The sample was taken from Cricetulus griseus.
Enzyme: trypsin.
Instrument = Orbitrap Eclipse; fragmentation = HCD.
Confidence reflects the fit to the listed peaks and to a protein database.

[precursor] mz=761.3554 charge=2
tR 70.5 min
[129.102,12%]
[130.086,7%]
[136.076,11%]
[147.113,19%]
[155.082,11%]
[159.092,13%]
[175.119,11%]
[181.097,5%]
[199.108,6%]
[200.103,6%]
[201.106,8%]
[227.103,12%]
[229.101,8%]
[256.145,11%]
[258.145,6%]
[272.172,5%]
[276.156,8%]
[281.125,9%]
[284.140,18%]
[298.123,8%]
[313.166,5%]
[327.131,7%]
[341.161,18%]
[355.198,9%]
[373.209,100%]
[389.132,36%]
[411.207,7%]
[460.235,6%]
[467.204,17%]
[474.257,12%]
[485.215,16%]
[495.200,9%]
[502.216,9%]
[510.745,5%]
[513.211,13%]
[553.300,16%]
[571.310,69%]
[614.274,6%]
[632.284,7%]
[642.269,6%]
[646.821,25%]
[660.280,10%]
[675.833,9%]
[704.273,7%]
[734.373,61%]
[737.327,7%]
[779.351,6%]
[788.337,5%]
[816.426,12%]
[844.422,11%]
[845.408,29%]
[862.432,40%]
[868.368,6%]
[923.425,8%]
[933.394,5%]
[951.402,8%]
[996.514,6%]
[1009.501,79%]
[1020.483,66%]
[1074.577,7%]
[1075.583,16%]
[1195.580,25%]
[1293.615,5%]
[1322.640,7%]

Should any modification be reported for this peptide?
No, none to report.

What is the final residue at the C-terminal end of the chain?
That is lysine (K).

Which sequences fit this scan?
GDGPWFQYPTPEK
Probability correct: 0.99

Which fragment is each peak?
y1-H2O 129.102 | y1-NH3 130.086 | Imm-Y 136.076 | y1 147.113 | internal GP 155.082 | Imm-W 159.092 | internal PT-H2O 181.097 | internal PT 199.108 | internal PE 227.103 | internal PW-CO 256.145 | y2-H2O 258.145 | y2 276.156 | internal PW 284.140 | b4 327.131 | internal GPW 341.161 | y3-H2O 355.198 | y3 373.209 | y4 474.257 | a5 485.215 | b5-H2O 495.200 | b5 513.211 | y5-H2O 553.300 | y5 571.310 | a6 632.284 | b6-H2O 642.269 | y10++ 646.821 | b6 660.280 | y6 734.373 | b7 788.337 | y7-H2O 844.422 | y7-NH3 845.408 | y7 862.432 | b8-H2O 933.394 | b8 951.402 | y8 1009.501 | y9 1195.580